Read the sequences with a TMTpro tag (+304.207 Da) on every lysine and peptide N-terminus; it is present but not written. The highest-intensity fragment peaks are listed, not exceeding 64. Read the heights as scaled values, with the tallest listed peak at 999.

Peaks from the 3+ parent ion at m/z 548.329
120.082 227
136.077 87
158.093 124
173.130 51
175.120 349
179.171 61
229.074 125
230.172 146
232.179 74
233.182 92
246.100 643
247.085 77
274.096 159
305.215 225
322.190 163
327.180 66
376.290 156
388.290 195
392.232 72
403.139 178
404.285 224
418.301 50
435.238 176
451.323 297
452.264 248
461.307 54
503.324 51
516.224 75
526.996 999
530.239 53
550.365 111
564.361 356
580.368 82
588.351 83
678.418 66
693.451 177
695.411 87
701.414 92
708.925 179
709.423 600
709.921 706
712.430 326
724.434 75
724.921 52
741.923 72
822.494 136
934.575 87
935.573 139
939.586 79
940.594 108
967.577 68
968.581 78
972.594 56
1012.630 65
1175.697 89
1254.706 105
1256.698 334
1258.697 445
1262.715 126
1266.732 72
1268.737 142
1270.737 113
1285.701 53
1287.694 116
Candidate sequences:
* VYQKPPM(+15.99)R	fairly confident, 90%
Modified residues: oxidation on M7; Monoisotopic mass: 1641.9522 Da; Matched intensity: 26%; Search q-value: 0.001; From protein: Catenin delta-2 (Ctnnd2, O35927); Protein positions: 425-432; Neutral mass: 1641.965 Da; Order not fixed by the main ion series: Y2-Q3, P5-M7
Peaks accounted for:
120.082 227 none
136.077 87 Imm-Y
158.093 124 y1-NH3
173.130 51 none
175.120 349 y1
179.171 61 none
229.074 125 none
230.172 146 none
232.179 74 none
233.182 92 none
246.100 643 none
247.085 77 none
274.096 159 none
305.215 225 intact tag
322.190 163 none
327.180 66 none
376.290 156 a1
388.290 195 none
392.232 72 none
403.139 178 none
404.285 224 b1
418.301 50 none
435.238 176 none
451.323 297 none
452.264 248 y4-CH4SO
461.307 54 none
503.324 51 none
516.224 75 none
526.996 999 precursor-CH4SO^3+
530.239 53 none
550.365 111 none
564.361 356 b4^2+
580.368 82 none
588.351 83 none
678.418 66 none
693.451 177 none
695.411 87 b3
701.414 92 none
708.925 179 none
709.423 600 none
709.921 706 none
712.430 326 none
724.434 75 none
724.921 52 none
741.923 72 none
822.494 136 none
934.575 87 none
935.573 139 none
939.586 79 none
940.594 108 none
967.577 68 none
968.581 78 none
972.594 56 none
1012.630 65 none
1175.697 89 none
1254.706 105 none
1256.698 334 none
1258.697 445 none
1262.715 126 none
1266.732 72 none
1268.737 142 none
1270.737 113 none
1285.701 53 none
1287.694 116 none

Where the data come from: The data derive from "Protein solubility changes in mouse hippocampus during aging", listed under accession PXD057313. Sampled organism(s): Mus musculus. The sample: run type: fraction series; material: hippocampus; fraction: 20. Digestion protease: trypsin. The fragmentation method was HCD, and the measurements were made on Orbitrap Exploris 480.